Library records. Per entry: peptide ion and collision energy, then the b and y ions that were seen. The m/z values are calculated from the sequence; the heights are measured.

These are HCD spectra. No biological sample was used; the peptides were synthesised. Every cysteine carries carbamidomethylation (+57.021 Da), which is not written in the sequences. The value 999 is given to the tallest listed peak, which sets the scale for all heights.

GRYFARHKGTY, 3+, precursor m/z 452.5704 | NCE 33
182.081 999 y1
214.130 100 b2
283.129 330 y2
376.204 430 b6^2
444.733 240 b7^2
468.245 80 y4
490.259 110 y8^2
508.780 809 b8^2
537.291 430 b9^2
571.791 140 y9^2
587.815 350 b10^2
595.299 80 b5
605.304 100 y5
751.400 110 b6

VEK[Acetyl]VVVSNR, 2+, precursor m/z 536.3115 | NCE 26
175.119 20 y1
229.118 230 b2
289.162 50 y2
376.194 360 y3
399.224 769 b3
422.256 470 y7^2
475.262 490 y4
486.777 160 y8^2
498.292 270 b4
574.331 999 y5
597.361 130 b5
673.399 829 y6
696.429 50 b6
843.505 539 y7
972.547 60 y8

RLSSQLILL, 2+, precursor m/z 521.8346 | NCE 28
132.102 70 y1
245.186 360 y2
286.661 30 b5^2
343.203 140 b6^2
399.745 100 b7^2
456.287 20 b8^2
572.315 210 b5
685.399 699 b6
798.483 999 b7
911.567 160 b8

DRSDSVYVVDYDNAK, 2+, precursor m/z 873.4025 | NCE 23
147.113 240 y1
218.150 180 y2
332.193 519 y3
447.220 150 y4
474.194 390 b4
511.251 50 b9^2
561.226 40 b5
610.283 779 y5
660.295 210 b6
725.310 370 y6
800.350 330 b14^2
815.889 999 y14^2
823.358 280 b7
824.378 340 y7
922.427 430 b8
923.447 210 y8
1021.495 500 b9
1086.510 140 y9
1136.522 719 b10
1272.611 200 y11
1299.585 150 b11
1414.612 370 b12
1528.655 70 b13
1599.692 210 b14

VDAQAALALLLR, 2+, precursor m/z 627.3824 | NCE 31
175.119 80 y1
215.103 410 b2
286.140 200 b3
288.203 130 y2
401.287 170 y3
414.198 110 b4
484.816 30 y9^2
485.235 110 b5
514.371 220 y4
556.273 70 b6
585.408 470 y5
669.357 30 b7
698.492 549 y6
740.394 30 b8
769.529 839 y7
840.567 999 y8
968.625 180 y9
1039.662 150 y10
1154.689 100 y11

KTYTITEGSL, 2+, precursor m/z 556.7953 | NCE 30
132.102 999 y1
219.134 619 y2
230.150 80 b2
276.155 230 y3
354.700 30 b6^2
393.213 70 b3
405.198 100 y4
447.732 70 b8^2
491.248 70 b9^2
494.261 130 b4
506.246 250 y5
607.345 460 b5
619.330 40 y6
708.393 230 b6
720.377 30 y7
837.435 250 b7
894.457 430 b8
981.489 440 b9

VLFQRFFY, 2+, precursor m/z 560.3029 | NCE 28
182.081 180 y1
213.160 320 b2
329.150 90 y2
360.228 20 b3
396.232 10 b6^2
454.227 140 y6^2
476.218 20 y3
510.769 20 y7^2
632.319 80 y4
644.388 40 b5
760.378 210 y5
791.456 130 b6
907.446 999 y6
938.525 100 b7
1020.530 160 y7

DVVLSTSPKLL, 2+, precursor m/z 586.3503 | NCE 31
132.102 60 y1
215.103 999 b2
245.186 40 y2
314.171 699 b3
373.281 50 y3
427.255 100 b4
470.334 430 y4
514.287 30 b5
557.366 150 y5
658.413 170 y6
745.445 719 y7
858.529 609 y8
927.515 10 b9
957.598 300 y9
1040.599 70 b10

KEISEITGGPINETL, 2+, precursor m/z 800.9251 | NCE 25
132.102 60 y1
233.150 440 y2
258.145 30 b2
362.192 70 y3
371.229 170 b3
476.235 140 y4
506.769 40 b10^2
563.311 40 b11^2
587.304 170 b5
620.333 100 b12^2
684.854 699 b13^2
686.372 190 y6
700.388 569 b6
735.378 400 b14^2
743.393 120 y7
800.415 420 y8
801.435 999 b7
858.457 140 b8
901.463 300 y9
915.478 290 b9
1012.531 40 b10
1014.547 80 y10
1125.615 490 b11
1143.589 20 y11
1230.621 30 y12
1239.658 120 b12
1368.701 120 b13

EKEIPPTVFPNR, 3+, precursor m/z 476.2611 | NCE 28
175.119 70 y1
193.611 140 y3^2
258.145 30 b2
267.145 150 y4^2
289.162 40 y2
299.166 20 b5^2
347.692 20 b6^2
386.215 989 y3
398.216 30 b7^2
447.750 30 b8^2
464.256 999 y8^2
500.271 130 b4
533.283 809 y4
597.324 90 b5
632.352 360 y5
694.377 10 b6
733.399 150 y6
795.425 110 b7
830.452 90 y7
894.493 120 b8

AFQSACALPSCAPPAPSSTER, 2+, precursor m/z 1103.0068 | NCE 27
175.119 20 y1
219.113 10 b2
304.162 10 y2
347.171 30 b3
405.209 10 y3
434.203 30 b4
492.241 20 y4
505.241 40 b5
665.271 40 b6
676.326 260 y6
678.814 20 y13^2
735.356 20 y14^2
736.308 130 b7
747.363 10 y7
844.416 50 y8
849.392 210 b8
941.469 509 y9
1012.506 70 y10
1172.536 30 y11
1193.508 10 b11
1259.568 30 y12
1264.545 60 b12
1356.621 999 y13
1469.705 110 y14
1529.688 20 b15
1540.742 40 y15
1700.773 40 y16
1771.810 10 y17

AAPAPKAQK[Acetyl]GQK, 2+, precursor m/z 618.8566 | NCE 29
143.081 30 b2
147.113 20 y1
240.134 100 b3
311.171 60 b4
332.193 30 y3
463.775 380 y8^2
499.293 40 y9^2
502.298 20 y4
547.819 999 y10^2
583.338 100 y11^2
630.357 10 y5
701.394 50 y6
829.489 20 y7
905.520 10 b9
926.542 300 y8
997.579 50 y9
1090.600 10 b11
1094.632 70 y10